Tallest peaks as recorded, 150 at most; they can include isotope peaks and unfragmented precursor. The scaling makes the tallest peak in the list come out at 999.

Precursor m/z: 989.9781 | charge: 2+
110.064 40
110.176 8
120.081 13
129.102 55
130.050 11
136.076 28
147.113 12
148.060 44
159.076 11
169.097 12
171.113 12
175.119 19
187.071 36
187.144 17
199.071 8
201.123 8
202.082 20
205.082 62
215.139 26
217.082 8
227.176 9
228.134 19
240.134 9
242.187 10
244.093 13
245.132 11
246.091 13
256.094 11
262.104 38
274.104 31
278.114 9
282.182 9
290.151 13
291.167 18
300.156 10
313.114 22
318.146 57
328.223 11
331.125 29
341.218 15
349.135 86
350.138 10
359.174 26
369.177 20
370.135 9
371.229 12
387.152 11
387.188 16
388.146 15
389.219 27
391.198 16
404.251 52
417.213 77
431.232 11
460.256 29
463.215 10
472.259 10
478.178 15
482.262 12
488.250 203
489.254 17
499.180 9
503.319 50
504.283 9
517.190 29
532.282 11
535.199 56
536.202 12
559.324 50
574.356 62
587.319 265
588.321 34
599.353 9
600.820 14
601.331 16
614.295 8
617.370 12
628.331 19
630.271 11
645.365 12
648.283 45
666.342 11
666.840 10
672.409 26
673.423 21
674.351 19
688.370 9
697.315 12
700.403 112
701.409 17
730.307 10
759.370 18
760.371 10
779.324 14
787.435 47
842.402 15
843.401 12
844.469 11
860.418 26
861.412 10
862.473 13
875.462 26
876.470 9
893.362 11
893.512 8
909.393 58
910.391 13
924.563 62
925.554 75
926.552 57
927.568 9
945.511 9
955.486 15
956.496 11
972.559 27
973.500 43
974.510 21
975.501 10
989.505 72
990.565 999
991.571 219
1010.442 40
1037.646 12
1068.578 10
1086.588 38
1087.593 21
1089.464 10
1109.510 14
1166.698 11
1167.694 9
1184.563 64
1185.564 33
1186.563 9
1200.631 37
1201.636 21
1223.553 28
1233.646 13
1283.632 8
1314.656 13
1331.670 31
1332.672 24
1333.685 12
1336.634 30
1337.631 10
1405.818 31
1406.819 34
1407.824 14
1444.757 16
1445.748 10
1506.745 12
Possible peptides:
#1 IKEEQMTLLNMLGESGGE: almost certain, 99%
Modifications: none | Monoisotopic mass: 1977.9387 Da | Error: +1.5 ppm | Matched intensity: 24% | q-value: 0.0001 | Source protein: Cell division protein ZapA (zapA, A0A857DG23) | Location: 72-89 | Precursor neutral mass: 1977.942 Da
Marked peaks:
| m/z | ion |
|---|---|
| 130.050 | y1-H2O |
| 148.060 | y1 |
| 187.071 | y2-H2O |
| 202.082 | SGG internal |
| 205.082 | y2 |
| 242.187 | b2 |
| 244.093 | y3-H2O |
| 256.094 | GES-H2O internal |
| 262.104 | y3 |
| 274.104 | GES internal |
| 300.156 | LGE internal |
| 328.223 | TLL internal |
| 331.125 | y4-H2O |
| 341.218 | LLN internal |
| 349.135 | y4 |
| 350.138 | y4 M+1 |
| 359.174 | LNM internal |
| 369.177 | KEE-H2O internal |
| 371.229 | b3 |
| 387.152 | EEQ internal |
| 387.188 | KEE internal |
| 472.259 | LLNM internal |
| 478.178 | y5 |
| 482.262 | b4-H2O |
| 517.190 | y6-H2O |
| 535.199 | y6 |
| 536.202 | y6 M+1 |
| 600.820 | b10++ |
| 628.331 | b5 |
| 630.271 | y7-H2O |
| 648.283 | y7 |
| 666.342 | b11++ |
| 666.840 | b11++ M+1 |
| 759.370 | b6 |
| 760.371 | b6 M+1 |
| 779.324 | y8 |
| 842.402 | b7-H2O |
| 843.401 | b7-H2O M+1 |
| 860.418 | b7 |
| 893.362 | y9 |
| 945.511 | a8 |
| 955.486 | b8-H2O |
| 956.496 | b8-H2O M+1 |
| 973.500 | b8 |
| 974.510 | b8 M+1 |
| 1068.578 | b9-H2O |
| 1086.588 | b9 |
| 1087.593 | b9 M+1 |
| 1200.631 | b10 |
| 1201.636 | b10 M+1 |
| 1314.656 | b11-NH3 |
| 1331.670 | b11 |
| 1332.672 | b11 M+1 |
| 1333.685 | b11 M+2 |
| 1444.757 | b12 |
| 1445.748 | b12 M+1 |

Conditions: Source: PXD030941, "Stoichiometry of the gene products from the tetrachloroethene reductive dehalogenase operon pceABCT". This one is from Dehalobacter restrictus. The protease used was trypsin. Peptides were fragmented with HCD and the spectra were recorded on Orbitrap Exploris 480.